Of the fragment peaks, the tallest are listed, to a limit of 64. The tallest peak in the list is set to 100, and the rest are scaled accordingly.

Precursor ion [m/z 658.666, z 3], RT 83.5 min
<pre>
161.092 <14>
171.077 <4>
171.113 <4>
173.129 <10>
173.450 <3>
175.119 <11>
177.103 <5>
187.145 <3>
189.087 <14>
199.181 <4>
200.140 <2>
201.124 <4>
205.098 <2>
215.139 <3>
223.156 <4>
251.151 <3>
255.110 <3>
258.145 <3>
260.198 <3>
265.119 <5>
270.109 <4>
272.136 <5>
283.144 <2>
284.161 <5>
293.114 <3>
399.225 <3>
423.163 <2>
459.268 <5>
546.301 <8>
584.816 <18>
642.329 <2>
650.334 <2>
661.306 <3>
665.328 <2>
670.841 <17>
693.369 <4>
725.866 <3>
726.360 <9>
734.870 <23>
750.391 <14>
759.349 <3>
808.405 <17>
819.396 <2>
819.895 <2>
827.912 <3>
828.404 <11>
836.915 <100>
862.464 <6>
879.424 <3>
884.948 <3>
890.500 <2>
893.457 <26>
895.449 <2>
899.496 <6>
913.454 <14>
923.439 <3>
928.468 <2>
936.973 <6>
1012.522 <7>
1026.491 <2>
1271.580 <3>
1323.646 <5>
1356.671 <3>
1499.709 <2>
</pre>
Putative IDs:
1) TSIGFQGDRVYGFSGINR - 0.99
Monoisotopic mass: 1972.9755 Da | Explained intensity: 81% | Backbone bonds with an ion: 15 of 17 | Protein match: META domain protein (HMPREF0397_1592, D5REF7) | Residues: 64-81 | Organism: Fusobacterium nucleatum | Order taken from the database: G15-N17
Explained peaks:
<pre>
161.092 <14> a(2)
171.077 <4> b(2)-H2O
171.113 <4> int. IG
173.129 <10> int. SI-CO
173.450 <3> unassigned
175.119 <11> y(1)
177.103 <5> int. GF-CO
187.145 <3> unassigned
189.087 <14> b(2)
199.181 <4> unassigned
200.140 <2> unassigned
201.124 <4> int. SI
205.098 <2> int. GF
215.139 <3> unassigned
223.156 <4> unassigned
251.151 <3> unassigned
255.110 <3> unassigned
258.145 <3> int. SIG
260.198 <3> unassigned
265.119 <5> unassigned
270.109 <4> unassigned
272.136 <5> y(2)-NH3
283.144 <2> unassigned
284.161 <5> b(3)-H2O
293.114 <3> unassigned
399.225 <3> unassigned
423.163 <2> unassigned
459.268 <5> y(4)
546.301 <8> y(5)
584.816 <18> y(10)++
642.329 <2> y(11)++
650.334 <2> unassigned
661.306 <3> unassigned
665.328 <2> unassigned
670.841 <17> y(12)++
693.369 <4> y(6)
725.866 <3> y(13)-H2O++
726.360 <9> y(13)-NH3++
734.870 <23> y(13)++
750.391 <14> y(7)
759.349 <3> unassigned
808.405 <17> y(14)++
819.396 <2> unassigned
819.895 <2> unassigned
827.912 <3> y(15)-H2O++
828.404 <11> y(15)-NH3++
836.915 <100> y(15)++
862.464 <6> unassigned
879.424 <3> unassigned
884.948 <3> y(16)-NH3++
890.500 <2> unassigned
893.457 <26> y(16)++
895.449 <2> y(8)-H2O
899.496 <6> unassigned
913.454 <14> y(8)
923.439 <3> unassigned
928.468 <2> y(17)-NH3++
936.973 <6> y(17)++
1012.522 <7> y(9)
1026.491 <2> unassigned
1271.580 <3> unassigned
1323.646 <5> y(12)-NH3
1356.671 <3> unassigned
1499.709 <2> unassigned
</pre>

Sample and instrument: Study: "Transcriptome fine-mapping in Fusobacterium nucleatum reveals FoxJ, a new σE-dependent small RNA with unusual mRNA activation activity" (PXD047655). This one is from Fusobacterium nucleatum subsp. nucleatum ATCC 23726. Experimental condition: strain: ATCC 23726; material: cells; genome: NZ_CP028109.1. Peptides were produced with trypsin as the protease. MS/MS on Orbitrap Fusion, fragmentation by HCD.